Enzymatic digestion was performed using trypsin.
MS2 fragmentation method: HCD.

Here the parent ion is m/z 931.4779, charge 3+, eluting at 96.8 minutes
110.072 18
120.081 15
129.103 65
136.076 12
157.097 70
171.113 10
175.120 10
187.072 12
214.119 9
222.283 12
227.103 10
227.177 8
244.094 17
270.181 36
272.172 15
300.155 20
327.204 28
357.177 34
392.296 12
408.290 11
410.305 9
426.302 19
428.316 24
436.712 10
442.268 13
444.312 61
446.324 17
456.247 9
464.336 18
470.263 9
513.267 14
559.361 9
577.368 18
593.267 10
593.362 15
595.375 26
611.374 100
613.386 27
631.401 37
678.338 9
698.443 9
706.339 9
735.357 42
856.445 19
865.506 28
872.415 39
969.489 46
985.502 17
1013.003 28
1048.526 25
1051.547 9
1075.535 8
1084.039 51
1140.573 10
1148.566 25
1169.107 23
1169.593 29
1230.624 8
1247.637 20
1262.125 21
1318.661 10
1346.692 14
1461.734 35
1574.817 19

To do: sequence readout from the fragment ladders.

With m/z 931.4779 and charge 3+, the precursor has a neutral mass of 2791.412 Da.

The y series is read from the C-terminus and starts from water plus a proton (19.018):
y1 175.120: +156.102 = R
y2 272.172: +97.052 = P
y ion 678.338: +406.166 = a stretch that the mass alone does not identify
y ion 735.357: +57.019 = G
y ion 872.415: +137.058 = H
y ion 985.502: +113.087 = L/I
y ion 1148.566: +163.064 = Y
y ion 1247.637: +99.071 = V
y ion 1346.692: +99.055 = V
y ion 1461.734: +115.042 = D
y ion 1574.817: +113.083 = L/I
End of the y ladder to MH+: 1217.60 = a stretch that the mass alone does not identify

b-ion ladder, read starting at the N-terminus, from a single proton (1.007):
b ion 157.097: +156.090 = a mass that would fit R, or G + V
b ion 270.181: +113.084 = L/I
b ion 327.204: +57.023 = G
b ion 456.247: +129.043 = E
b ion 513.267: +57.020 = G

From b 513.267, y 1574.817 and the neutral mass: 705.34 = a stretch that the mass alone does not identify

Combined: <156.090>LGEG<705.34>LDVVYLHG<406.166>PR. These steps give only the mass of each gap. L stands for leucine or isoleucine, which have the same mass.

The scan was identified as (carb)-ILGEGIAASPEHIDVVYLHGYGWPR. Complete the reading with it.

- (carb)-I: calculated 156.090, observed 156.090
- IAASPEH: calculated 705.345, observed 705.34
- YGW: calculated 406.164, observed 406.166
Peptide mass: 2791.408 Da (calculated).

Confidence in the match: confident, 99%
Peak identities: y(1) (175.120); y(2) (272.172); y(5) (678.338); y(6) (735.357); y(7) (872.415); y(7) 2+ (436.712); y(8) (985.502); y(9) (1148.566); y(10) (1247.637); y(11) (1346.692); y(12) (1461.734); y(13) (1574.817); y(14) 2+ (856.445); y(16) 2+ (969.489); y(17) 2+ (1013.003); y(18) 2+ (1048.526); y(19) 2+ (1084.039); y(20) 2+ (1140.573); y(21) 2+ (1169.107); y(23) 2+ (1262.125); y(24) 2+ (1318.661); b(1) (157.097); b(2) (270.181); b(3) (327.204); b(4) (456.247); b(5) (513.267); y(19)-NH3 2+ (1075.535); a(1) (129.103); internal LG (171.113); internal GE (187.072); internal PE (227.103); internal GEG (244.094); internal LGE (300.155); internal LGEG (357.177); imm. H (110.072); imm. Y (136.076)